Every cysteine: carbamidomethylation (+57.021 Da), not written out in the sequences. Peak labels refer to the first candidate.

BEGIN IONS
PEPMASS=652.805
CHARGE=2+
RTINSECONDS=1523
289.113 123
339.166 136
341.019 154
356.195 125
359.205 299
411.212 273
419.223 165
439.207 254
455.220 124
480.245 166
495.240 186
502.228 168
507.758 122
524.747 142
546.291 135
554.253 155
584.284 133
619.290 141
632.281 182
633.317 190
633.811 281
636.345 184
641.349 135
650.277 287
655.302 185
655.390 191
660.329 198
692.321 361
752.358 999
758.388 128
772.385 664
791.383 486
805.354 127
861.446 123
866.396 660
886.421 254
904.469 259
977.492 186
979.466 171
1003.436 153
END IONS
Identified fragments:
752.358,y6+
866.396,y7+
411.212,a4+
439.207,b4+
655.302,y5+
502.228,y8++
Rank 1: GPFHNPSETYR
ID confidence: 0.80
Runners-up: n/a
Measured neutral mass: 1303.595 Da

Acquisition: The specimen is from Arabidopsis thaliana. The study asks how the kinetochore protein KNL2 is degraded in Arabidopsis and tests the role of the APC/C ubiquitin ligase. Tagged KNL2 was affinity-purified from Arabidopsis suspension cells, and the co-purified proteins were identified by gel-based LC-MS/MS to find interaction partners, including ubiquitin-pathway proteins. The peptides come from proteins digested with trypsin. Mass spectrometer: maXis.